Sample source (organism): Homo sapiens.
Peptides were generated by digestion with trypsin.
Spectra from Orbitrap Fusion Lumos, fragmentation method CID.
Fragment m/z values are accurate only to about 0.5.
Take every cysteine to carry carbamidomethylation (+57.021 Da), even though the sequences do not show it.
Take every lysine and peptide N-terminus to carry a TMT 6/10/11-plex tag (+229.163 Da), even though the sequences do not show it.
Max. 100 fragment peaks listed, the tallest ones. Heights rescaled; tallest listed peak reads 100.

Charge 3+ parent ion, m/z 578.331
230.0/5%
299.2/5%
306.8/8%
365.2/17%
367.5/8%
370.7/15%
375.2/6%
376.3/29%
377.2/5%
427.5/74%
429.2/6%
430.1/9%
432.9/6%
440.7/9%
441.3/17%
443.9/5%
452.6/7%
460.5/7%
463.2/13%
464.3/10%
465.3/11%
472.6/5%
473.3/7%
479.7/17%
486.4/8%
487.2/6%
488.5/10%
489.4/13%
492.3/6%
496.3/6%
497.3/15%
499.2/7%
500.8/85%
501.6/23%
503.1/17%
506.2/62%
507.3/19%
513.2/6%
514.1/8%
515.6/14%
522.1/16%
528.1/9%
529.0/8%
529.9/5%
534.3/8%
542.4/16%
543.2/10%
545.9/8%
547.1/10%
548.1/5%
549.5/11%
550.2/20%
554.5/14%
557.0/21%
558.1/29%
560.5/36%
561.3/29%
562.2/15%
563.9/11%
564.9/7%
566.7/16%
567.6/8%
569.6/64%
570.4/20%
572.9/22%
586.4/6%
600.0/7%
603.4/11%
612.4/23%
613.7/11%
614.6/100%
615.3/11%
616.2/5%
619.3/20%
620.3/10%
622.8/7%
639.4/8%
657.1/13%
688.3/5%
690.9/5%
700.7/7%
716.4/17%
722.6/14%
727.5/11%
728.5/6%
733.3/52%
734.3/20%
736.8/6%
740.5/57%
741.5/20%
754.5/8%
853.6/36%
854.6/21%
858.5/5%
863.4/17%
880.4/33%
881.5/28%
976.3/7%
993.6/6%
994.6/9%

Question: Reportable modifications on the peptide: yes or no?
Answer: Nope.

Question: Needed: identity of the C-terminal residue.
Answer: R (arginine).

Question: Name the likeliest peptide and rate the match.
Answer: VIGLQIFNIDTDR - almost certain

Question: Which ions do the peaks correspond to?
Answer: 506.2: y4, 619.3: y5, 733.3: y6, 880.4: y7, 440.7: y7^2, 993.6: y8, 497.3: y8^2, 612.4: b4, 740.5: b5, 853.6: b6, 427.5: b6^2, 500.8: b7^2, 558.1: b8^2, 614.6: b9^2, 722.6: b11^2 or b5-H2O, 507.3: y4 13C, 620.3: y5 13C, 734.3: y6 13C, 741.5: b5 13C, 854.6: b6 13C

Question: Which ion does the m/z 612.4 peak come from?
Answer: At m/z 612.4 the ion is b4, which denotes the first 4 residues (VIGL), charge 1+.

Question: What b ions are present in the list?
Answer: b4, b5, b6, b7, b8 and b9.

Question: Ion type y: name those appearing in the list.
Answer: y4, y5, y6, y7 and y8.